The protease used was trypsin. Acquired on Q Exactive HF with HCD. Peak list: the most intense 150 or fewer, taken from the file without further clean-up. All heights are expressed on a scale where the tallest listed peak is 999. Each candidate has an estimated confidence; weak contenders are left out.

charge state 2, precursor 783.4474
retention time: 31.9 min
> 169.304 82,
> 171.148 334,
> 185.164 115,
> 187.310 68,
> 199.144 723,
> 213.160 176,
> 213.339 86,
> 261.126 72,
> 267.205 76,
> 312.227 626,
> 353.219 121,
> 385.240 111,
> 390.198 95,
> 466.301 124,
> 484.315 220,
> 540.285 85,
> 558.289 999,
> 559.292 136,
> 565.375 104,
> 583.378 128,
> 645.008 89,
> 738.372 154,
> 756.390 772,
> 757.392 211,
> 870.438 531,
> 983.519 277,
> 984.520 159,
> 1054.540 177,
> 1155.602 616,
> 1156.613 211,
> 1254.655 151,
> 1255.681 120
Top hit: VVLVTAINPTPAGEGK
Estimated confidence: secure
Formula: C70H120N18O22 | Monoisotopic mass: 1564.8825 Da | Error: -1.4 ppm | Intensity explained: 85% | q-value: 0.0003 | Measured neutral mass: 1564.880 Da | Residues the ladder does not order: P9-T10, P11-A12, G13-K16
Matched peaks:
m/z 171.15: a2
m/z 185.16: int VL-CO
m/z 199.14: b2
m/z 213.16: int VL
m/z 312.23: b3
m/z 390.20: y4
m/z 540.29: y6-H2O
m/z 558.29: y6
m/z 559.29: y6 M+1
m/z 565.38: b6-H2O
m/z 583.38: b6
m/z 738.37: y8-H2O
m/z 756.39: y8
m/z 757.39: y8 M+1
m/z 870.44: y9
m/z 983.52: y10
m/z 984.52: y10 M+1
m/z 1054.54: y11
m/z 1155.60: y12
m/z 1156.61: y12 M+1
m/z 1254.66: y13